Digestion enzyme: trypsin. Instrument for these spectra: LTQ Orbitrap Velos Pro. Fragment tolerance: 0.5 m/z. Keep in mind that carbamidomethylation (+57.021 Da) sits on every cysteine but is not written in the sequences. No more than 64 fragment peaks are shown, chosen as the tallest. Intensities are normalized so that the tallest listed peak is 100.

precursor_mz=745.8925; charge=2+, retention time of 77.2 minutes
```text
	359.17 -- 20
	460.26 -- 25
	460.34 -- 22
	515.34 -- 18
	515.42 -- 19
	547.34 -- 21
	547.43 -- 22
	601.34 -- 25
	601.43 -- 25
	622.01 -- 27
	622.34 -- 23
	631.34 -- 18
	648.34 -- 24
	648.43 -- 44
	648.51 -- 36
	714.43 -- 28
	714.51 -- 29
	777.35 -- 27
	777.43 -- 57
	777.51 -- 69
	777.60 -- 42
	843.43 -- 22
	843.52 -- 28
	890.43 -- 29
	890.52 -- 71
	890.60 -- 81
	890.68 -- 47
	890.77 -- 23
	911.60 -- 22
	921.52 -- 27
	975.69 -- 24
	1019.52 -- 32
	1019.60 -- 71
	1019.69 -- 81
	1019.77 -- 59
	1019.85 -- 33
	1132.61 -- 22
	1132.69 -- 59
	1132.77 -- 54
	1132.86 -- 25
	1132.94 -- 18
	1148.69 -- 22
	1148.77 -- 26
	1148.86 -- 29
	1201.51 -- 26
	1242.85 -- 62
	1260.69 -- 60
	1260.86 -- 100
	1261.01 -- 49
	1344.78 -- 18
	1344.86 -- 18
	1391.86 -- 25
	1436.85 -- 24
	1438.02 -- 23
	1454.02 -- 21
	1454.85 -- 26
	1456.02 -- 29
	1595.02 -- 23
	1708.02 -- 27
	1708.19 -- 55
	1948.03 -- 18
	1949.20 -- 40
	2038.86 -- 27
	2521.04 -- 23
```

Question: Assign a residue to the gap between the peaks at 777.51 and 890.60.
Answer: Gap: 113.09 | Match: leucine or isoleucine (L/I) | Residue mass: 113.08

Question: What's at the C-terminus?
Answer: Lysine (K).

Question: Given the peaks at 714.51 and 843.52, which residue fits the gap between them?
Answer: The spacing comes out at 129.01. That corresponds to glutamate (E), residue mass 129.04.

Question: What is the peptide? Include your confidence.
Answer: {"VMQLEIETSALEK": "high, 99%"}

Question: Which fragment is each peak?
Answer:
359.17  b(3)
460.26  y(4)
547.43  y(5)
601.34  b(5)
622.01  y(11)-H2O²⁺
648.43  y(6)
714.51  b(6)
777.51  y(7)
843.52  b(7)
890.60  y(8)
1019.69  y(9)
1132.69  y(10)
1260.86  y(11)
1344.78  b(12)
1391.86  y(12)

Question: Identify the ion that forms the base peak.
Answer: The peak at m/z 1260.86 is assigned to y(11), which represents the last 11 residues (QLEIETSALEK), charge 1+.

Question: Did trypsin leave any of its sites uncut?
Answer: Count: 0.

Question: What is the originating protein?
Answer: IstB-like ATP binding family protein (TS59_0675, A0AAE2JTN0, Mycoplasma mycoides), residues 273 to 285.

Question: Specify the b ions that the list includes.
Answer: b3, b5, b6, b7 and b12.